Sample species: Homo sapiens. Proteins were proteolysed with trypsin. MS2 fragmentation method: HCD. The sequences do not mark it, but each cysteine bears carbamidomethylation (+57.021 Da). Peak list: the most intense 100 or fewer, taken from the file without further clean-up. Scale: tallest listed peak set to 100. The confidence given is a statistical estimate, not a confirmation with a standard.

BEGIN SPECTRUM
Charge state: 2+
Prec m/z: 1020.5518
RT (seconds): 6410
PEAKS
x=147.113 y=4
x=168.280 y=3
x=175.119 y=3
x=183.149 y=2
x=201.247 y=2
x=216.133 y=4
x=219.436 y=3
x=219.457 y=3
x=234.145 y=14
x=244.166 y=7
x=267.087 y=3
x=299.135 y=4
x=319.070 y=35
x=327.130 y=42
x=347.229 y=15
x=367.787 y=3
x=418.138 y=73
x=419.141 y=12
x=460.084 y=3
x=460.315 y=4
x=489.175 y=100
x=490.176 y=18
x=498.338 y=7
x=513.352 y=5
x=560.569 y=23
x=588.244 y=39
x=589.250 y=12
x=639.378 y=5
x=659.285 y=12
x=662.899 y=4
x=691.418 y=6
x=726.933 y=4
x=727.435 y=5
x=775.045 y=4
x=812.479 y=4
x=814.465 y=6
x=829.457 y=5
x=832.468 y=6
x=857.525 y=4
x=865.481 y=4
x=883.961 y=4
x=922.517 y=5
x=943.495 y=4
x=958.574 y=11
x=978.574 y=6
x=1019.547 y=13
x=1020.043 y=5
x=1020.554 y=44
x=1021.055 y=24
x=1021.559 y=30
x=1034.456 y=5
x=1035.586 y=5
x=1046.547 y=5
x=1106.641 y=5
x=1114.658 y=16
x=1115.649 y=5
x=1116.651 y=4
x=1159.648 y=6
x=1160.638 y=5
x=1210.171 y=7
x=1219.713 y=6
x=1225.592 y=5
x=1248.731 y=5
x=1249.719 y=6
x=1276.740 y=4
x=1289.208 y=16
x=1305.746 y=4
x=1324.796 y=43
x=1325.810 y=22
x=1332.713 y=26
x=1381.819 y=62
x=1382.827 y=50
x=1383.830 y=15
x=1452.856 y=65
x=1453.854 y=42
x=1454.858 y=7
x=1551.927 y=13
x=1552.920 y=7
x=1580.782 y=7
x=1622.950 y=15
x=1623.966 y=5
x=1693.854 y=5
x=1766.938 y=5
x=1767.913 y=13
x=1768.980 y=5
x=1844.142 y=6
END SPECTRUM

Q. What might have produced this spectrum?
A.
* (carb)-DCVAVAGPLGVTHFLILSK - very high

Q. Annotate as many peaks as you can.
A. 147.11 y1 | 216.13 y2-H2O | 234.15 y2 | 319.07 b2 | 347.23 y3 | 418.14 b3 | 419.14 b3 isotope | 460.32 y4 | 489.18 b4 | 490.18 b4 isotope | 588.24 b5 | 589.25 b5 isotope | 659.29 b6 | 662.90 y12^2+ | 691.42 y13^2+ | 726.93 y14^2+ | 727.44 y14^2+ isotope | 857.53 y7 | 958.57 y8 | 1020.55 p^2+ | 1021.06 p^2+ isotope | 1021.56 p^2+ 2nd isotope | 1114.66 y10 | 1324.80 y12 | 1325.81 y12 isotope | 1381.82 y13 | 1382.83 y13 isotope | 1383.83 y13 2nd isotope | 1452.86 y14 | 1453.85 y14 isotope | 1454.86 y14 2nd isotope | 1551.93 y15 | 1552.92 y15 isotope | 1580.78 b15 | 1622.95 y16 | 1623.97 y16 isotope | 1693.85 b16

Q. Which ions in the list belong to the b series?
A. b2, b3, b4, b5, b6, b15 and b16.